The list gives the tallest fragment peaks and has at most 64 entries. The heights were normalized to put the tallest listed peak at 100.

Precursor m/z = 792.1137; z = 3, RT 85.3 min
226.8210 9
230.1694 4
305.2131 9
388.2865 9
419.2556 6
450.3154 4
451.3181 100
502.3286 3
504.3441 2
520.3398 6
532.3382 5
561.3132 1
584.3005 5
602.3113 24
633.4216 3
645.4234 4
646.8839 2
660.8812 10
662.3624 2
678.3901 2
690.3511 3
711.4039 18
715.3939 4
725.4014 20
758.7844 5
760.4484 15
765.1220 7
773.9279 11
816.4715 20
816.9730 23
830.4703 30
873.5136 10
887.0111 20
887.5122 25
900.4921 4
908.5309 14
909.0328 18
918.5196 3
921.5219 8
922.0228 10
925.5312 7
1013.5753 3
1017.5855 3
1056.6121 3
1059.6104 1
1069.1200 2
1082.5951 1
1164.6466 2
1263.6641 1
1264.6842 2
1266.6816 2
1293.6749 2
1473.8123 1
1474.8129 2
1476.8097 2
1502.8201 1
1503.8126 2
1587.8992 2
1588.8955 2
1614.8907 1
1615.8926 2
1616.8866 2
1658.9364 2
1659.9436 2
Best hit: (tmtpro)-NILDGTVFREPIIC(triox)K(tmtpro)
Match probability: 90%
Alternative assignments: none found
PTMs: a TMTpro tag on the N-terminus, trioxidation on C14 and a TMTpro tag on K15; Theoretical neutral mass: 2373.3223 Da; Intensity explained: 60%; Bonds covered: 13 of 14; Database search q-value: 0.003; Protein match: Isocitrate dehydrogenase [NADP] (icdA, Q6MH39); Species: Bdellovibrio bacteriovorus; Measured neutral mass: 2373.319 Da; Order taken from the database: G5-T6
Fragment assignments:
305.2131  whole tag
419.2556  b1
451.3181  y1
504.3441  a2
532.3382  b2
584.3005  y2-18
602.3113  y2
645.4234  b3
660.8812  b9(2+)
715.3939  y3
725.4014  b10(2+)
760.4484  b4
773.9279  b11(2+)
830.4703  b12(2+)
887.0111  b13(2+)
887.5122  b13(2+) isotope
918.5196  b6
925.5312  y5
1017.5855  b7
1164.6466  b8
1614.8907  y11
1615.8926  y11 isotope
1616.8866  y11 2nd isotope
1659.9436  b12

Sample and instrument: Peptides were produced with trypsin as the protease. Acquisition instrument: Orbitrap Fusion Lumos.